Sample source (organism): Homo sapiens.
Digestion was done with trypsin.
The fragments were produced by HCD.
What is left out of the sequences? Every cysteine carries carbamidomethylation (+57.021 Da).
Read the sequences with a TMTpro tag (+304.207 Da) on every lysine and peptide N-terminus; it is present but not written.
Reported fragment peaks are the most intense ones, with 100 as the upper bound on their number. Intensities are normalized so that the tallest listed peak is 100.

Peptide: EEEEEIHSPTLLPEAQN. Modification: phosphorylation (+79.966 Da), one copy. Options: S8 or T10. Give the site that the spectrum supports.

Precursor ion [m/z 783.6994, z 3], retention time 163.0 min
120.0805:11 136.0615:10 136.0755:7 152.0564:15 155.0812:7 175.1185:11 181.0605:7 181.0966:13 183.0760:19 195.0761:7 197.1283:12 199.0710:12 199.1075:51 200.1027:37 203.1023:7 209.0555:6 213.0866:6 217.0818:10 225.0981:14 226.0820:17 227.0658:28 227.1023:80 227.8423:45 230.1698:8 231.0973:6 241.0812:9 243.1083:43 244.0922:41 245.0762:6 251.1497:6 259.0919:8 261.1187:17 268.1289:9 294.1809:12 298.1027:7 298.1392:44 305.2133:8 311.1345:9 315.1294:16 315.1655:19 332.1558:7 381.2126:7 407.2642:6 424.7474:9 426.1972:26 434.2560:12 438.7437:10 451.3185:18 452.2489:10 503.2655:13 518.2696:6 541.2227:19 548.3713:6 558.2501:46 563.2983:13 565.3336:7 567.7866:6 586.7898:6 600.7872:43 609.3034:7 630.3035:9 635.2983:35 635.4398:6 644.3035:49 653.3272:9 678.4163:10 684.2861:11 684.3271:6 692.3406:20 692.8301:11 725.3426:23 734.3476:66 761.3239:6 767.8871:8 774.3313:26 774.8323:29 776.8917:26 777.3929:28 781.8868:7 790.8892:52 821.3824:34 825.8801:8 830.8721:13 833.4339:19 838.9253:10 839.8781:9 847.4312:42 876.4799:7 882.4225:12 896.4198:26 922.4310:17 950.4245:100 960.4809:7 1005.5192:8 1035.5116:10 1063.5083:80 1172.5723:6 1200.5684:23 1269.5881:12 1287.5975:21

Assigned site T10: EEEEEIHSPT[Phospho]LLPEAQN. b(8)^2+ at 644.3035, b(9)^2+ at 692.8301 and b(8) at 1287.5975 can be explained by T10 but not by S8.

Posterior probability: 90%
Also possible: EEEEEIHS[Phospho]PTLLPEAQN (prob. 5%)
What each peak is for the first candidate: internal PE-28 (199.1075); internal AQ (200.1027); internal HS (225.0981); internal PE (227.1023); internal EE-28 (231.0973); internal EE-18 (241.0812); y(2)-18 (243.1083); y(2)-17 (244.0922); internal IH (251.1497); internal EE (259.0919); y(2) (261.1187); internal PEA (298.1392); intact tag (305.2133); y(3)-17 (315.1294); y(3) (332.1558); internal PEAQ (426.1972); b(1) (434.2560); y(5)-17 (541.2227); y(5) (558.2501); b(2) (563.2983); b(7)^2+ (600.7872); b(8)-18^2+ (635.2983); b(8)^2+ (644.3035); y(6)-18 (653.3272); b(3) (692.3406); b(9)^2+ (692.8301); b(10)-98^2+ (734.3476); b(10)-18^2+ (774.3313); b(10)-18^2+ 13C (774.8323); b(11)-98^2+ (790.8892); b(4) (821.3824); b(11)-18^2+ (830.8721); b(11)^2+ (839.8781); b(12)-98^2+ (847.4312); b(12)^2+ (896.4198); a(5) (922.4310); b(5) (950.4245); b(14)-98^2+ (960.4809); a(6) (1035.5116); b(6) (1063.5083); a(7) (1172.5723); b(7) (1200.5684); b(8)-18 (1269.5881); b(8) (1287.5975)